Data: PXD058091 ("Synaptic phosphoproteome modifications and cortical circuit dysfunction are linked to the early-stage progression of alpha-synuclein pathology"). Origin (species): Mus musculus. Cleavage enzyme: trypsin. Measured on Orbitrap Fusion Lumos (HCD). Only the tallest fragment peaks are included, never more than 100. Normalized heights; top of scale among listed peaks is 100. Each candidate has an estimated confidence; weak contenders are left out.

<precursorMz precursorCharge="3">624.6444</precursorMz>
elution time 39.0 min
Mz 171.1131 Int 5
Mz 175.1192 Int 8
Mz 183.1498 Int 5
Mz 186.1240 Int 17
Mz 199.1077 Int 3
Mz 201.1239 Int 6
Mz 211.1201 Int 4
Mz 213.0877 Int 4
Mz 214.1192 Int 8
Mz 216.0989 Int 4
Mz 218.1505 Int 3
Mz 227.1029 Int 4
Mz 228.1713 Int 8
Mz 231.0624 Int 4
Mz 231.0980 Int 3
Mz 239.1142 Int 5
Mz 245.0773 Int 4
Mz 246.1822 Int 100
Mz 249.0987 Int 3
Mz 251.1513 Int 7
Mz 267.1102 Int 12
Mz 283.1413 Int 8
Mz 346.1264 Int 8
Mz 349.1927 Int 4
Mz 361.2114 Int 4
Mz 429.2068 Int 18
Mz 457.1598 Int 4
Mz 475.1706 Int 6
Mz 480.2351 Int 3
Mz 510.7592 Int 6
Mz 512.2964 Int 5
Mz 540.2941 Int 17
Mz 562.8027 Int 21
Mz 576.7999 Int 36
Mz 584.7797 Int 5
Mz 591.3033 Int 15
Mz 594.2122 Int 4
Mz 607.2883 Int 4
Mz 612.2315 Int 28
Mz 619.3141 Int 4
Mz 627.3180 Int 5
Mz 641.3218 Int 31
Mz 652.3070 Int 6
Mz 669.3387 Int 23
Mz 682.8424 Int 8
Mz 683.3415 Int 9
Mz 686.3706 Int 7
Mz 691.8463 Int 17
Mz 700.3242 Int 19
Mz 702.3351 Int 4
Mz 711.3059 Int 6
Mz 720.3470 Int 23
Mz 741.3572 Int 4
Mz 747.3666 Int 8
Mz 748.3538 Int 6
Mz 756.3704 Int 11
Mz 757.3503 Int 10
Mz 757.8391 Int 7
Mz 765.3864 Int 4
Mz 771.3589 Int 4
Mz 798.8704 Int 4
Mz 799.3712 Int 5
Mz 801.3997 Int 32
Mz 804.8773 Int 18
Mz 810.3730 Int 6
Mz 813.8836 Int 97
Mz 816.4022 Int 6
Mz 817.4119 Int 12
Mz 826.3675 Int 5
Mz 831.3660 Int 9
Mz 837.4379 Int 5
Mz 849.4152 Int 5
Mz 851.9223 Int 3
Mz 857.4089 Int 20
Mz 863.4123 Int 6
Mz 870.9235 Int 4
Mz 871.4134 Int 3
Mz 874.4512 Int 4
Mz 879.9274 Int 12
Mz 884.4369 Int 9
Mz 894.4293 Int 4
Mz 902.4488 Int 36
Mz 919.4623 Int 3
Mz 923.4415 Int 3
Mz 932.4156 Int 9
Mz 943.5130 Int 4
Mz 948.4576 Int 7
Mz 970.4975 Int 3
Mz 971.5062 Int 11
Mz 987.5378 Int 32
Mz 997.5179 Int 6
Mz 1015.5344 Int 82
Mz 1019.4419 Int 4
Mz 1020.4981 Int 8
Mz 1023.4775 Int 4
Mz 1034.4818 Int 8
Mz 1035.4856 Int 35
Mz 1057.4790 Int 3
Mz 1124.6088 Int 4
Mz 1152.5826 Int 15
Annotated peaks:
y2	246.1822
y3	361.2114
y5	591.3033
y6	720.3470
y7	857.4089
y7^2+	429.2068
y8	970.4975
y15^2+	879.9274
b2	171.1131
b6	686.3706
b7	801.3997
b8	902.4488
b9	1015.5344
b10	1152.5826
b10^2+	576.7999
b11^2+	641.3218
b12^2+	691.8463
b13^2+	756.3704
b14^2+	813.8836
b15^2+	863.4123
y2-H2O	228.1713
y6-H2O	702.3351
y10-H2O^2+	584.7797
y15-H2O^2+	870.9235
y15-NH3^2+	871.4134
b6-NH3	669.3387
b8-H2O	884.4369
b9-H2O	997.5179
b12-H2O^2+	682.8424
b13-H2O^2+	747.3666
b14-H2O^2+	804.8773
a8	874.4512
a9	987.5378
internal-ET-H2O	213.0877
internal-DD	231.0624
internal-ET	231.0980
internal-HE-CO	239.1142
internal-ED	245.0773
internal-HE-H2O	249.0987
internal-LH	251.1513
internal-HE	267.1102
internal-TED	346.1264
internal-ETED	475.1706
b12-H2O^2+ isotope	683.3415
Suggested sequence: LGLMRDDTLHETEDVK 99%
Modifications: none | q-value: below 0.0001 | From protein: Cytochrome b-c1 complex subunit 7 (Uqcrb, Q9D855) | Location: 30-45 | Species: Mus musculus | Observed mass: 1870.911 Da